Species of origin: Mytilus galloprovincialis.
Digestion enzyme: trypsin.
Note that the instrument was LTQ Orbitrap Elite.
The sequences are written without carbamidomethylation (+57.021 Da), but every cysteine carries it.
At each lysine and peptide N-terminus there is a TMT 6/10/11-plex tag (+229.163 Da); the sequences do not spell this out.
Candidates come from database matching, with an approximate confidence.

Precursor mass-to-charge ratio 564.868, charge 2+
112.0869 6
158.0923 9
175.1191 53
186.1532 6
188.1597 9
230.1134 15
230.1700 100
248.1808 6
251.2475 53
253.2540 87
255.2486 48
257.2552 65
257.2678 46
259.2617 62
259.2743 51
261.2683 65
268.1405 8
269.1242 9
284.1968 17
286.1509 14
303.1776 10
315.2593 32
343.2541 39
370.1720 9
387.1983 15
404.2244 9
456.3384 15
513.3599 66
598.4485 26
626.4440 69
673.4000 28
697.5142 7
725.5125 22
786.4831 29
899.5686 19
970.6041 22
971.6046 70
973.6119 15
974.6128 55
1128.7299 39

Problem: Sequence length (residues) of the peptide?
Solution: Residues: 8.

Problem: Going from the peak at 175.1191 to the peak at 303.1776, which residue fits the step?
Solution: The residue mass of glutamine (Q) is 128.0586, which matches the gap of 128.0585.

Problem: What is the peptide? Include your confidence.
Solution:
1. LIGLVTQR (99%)

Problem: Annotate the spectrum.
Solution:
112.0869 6 R-17 immonium
158.0923 9 y1-17
175.1191 53 y1
186.1532 6 unassigned
188.1597 9 unassigned
230.1134 15 unassigned
230.1700 100 tag ion
248.1808 6 unassigned
251.2475 53 unassigned
253.2540 87 unassigned
255.2486 48 unassigned
257.2552 65 unassigned
257.2678 46 unassigned
259.2617 62 unassigned
259.2743 51 unassigned
261.2683 65 unassigned
268.1405 8 unassigned
269.1242 9 unassigned
284.1968 17 int IGL
286.1509 14 y2-17
303.1776 10 y2
315.2593 32 a1
343.2541 39 b1
370.1720 9 unassigned
387.1983 15 y3-17
404.2244 9 y3
456.3384 15 b2
513.3599 66 b3
598.4485 26 a4
626.4440 69 b4
673.4000 28 y6
697.5142 7 a5
725.5125 22 b5
786.4831 29 y7
899.5686 19 unassigned
970.6041 22 unassigned
971.6046 70 unassigned
973.6119 15 unassigned
974.6128 55 unassigned
1128.7299 39 parent

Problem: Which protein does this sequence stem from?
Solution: IMP dehydrogenase (MGAL_10B076411, A0A8B6CTM6), residues 192 to 199.

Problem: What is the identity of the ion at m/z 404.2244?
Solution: Ion: y3. m/z: 404.2244. Corresponds to the last 3 residues (TQR), charge 1+.

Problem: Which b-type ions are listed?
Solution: b1, b2, b3, b4 and b5.